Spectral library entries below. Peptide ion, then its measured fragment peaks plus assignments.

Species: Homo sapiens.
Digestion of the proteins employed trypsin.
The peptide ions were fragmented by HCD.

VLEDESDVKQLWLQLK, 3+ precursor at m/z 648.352
pk 101.071 9 immonium Q
pk 102.055 8 immonium E
pk 110.071 9
pk 120.081 25
pk 129.102 24 y1-H2O
pk 130.065 6
pk 130.086 6 y1-NH3
pk 136.075 14
pk 137.116 7
pk 147.112 13 y1
pk 159.091 14 immonium W
pk 185.164 100 a2
pk 213.159 36 b2
pk 215.139 8
pk 242.149 6 int QL
pk 245.076 9 int ED
pk 260.196 14 y2
pk 371.230 6 y3-NH3
pk 388.253 11 y3
pk 501.338 12 y4
pk 578.362 6 y9 2+
pk 592.311 18
pk 627.831 9
pk 679.396 7 y11 2+
pk 679.892 7 y11 2+ iso1
pk 687.417 18 y5
pk 743.914 11 y12 2+
pk 800.506 10 y6
pk 801.417 21
pk 824.440 7
pk 856.941 17 y14-H2O 2+
pk 857.444 23 y14-H2O 2+ iso1
pk 865.948 60 y14 2+
pk 866.449 74 y14 2+ iso1
pk 916.467 6
pk 922.491 32 y15 2+
pk 928.563 12 y7
pk 1044.480 7
pk 1056.655 11 y8
pk 1155.722 6 y9
Estimated confidence: 99%